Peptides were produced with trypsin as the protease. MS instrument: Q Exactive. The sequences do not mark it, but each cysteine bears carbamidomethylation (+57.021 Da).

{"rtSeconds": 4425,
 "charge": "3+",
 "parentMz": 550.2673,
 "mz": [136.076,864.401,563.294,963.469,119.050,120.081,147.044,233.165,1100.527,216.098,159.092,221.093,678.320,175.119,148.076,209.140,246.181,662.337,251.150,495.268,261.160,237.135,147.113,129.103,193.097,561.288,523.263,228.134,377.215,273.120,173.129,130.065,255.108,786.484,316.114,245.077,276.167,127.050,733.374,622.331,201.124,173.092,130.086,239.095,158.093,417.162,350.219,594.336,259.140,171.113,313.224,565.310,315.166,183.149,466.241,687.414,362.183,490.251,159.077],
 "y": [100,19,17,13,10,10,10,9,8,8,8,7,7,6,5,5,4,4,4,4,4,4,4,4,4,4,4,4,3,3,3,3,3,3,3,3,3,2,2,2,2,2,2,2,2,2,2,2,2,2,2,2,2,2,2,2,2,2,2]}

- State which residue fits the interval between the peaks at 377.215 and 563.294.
  Gap 186.079: tryptophan (W), residue mass 186.079.

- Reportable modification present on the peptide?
  Nope.

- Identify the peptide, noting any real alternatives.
  YGSQLHVWDWTTR
Estimated confidence: almost certain

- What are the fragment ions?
  136.076 immonium Y
158.093 y_1-NH3
159.092 immonium W
175.119 y_1
193.097 a_2
209.140 internal HV-CO
216.098 internal SQ
221.093 b_2
237.135 internal HV
251.150 internal LH
255.108 internal GSQ-H2O
259.140 y_2-NH3
273.120 internal GSQ
276.167 y_2
350.219 internal LHV
377.215 y_3
466.241 internal SQLH
563.294 y_4
662.337 y_10-H2O^2
678.320 y_5
864.401 y_6
963.469 y_7
1100.527 y_8